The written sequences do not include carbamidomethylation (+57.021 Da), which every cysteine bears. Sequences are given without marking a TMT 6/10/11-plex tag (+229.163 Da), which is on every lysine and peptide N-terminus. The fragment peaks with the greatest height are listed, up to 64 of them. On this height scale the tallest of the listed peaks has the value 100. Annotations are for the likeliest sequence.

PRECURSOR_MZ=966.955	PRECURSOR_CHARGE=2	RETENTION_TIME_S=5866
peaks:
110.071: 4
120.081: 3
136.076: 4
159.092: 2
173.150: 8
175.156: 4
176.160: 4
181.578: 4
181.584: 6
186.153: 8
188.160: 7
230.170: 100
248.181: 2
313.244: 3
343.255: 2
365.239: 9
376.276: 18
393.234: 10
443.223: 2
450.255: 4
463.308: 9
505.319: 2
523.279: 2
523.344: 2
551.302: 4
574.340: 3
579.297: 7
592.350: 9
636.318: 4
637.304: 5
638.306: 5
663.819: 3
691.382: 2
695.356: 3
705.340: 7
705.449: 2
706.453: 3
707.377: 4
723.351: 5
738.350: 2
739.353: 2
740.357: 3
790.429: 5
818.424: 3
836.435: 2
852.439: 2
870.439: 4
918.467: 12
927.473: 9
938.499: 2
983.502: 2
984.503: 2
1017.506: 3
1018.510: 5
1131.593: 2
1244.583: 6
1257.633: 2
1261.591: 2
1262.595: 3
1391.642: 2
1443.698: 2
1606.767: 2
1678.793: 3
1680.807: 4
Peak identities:
120.081 imm F
136.076 imm Y
230.170 intact tag
365.239 a1
376.276 y1
393.234 b1
450.255 b2
463.308 y2
551.302 a3
574.340 y3-H2O
579.297 b3
592.350 y3
636.318 b4
695.356 a5
705.340 b5-H2O
707.377 y4
723.351 b5
818.424 b6-H2O
836.435 b6
983.502 b7
984.503 b7 iso1
Best hit: YGEGSIFY(ph)DESK (more likely than not); YGEGS(ph)IFYDESK (less likely)
Protein match: MSP7-like protein (PF3D7_1334500, Q8IDY3)
Measured neutral mass: 1931.895 Da

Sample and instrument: The sample was obtained from Plasmodium falciparum 3D7. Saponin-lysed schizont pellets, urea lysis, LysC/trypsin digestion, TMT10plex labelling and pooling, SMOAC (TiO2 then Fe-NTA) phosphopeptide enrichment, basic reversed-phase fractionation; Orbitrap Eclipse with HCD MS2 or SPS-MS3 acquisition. Recorded for this sample: strain: 3D7 DiCre PP7-HA:loxP; material: schizonts (saponin-lysed parasite pellet); medium: RPMI 1640 with Albumax II in human erythrocytes; extract: SMOAC phosphopeptide enrichment, basic reversed-phase fractionation; tmt channels: vehicle (DMSO) vs rapamycin-induced PP7 disruption, 5 each; fraction: fraction 4. For digestion, trypsin was used. How were the spectra acquired? On Orbitrap Eclipse, using HCD.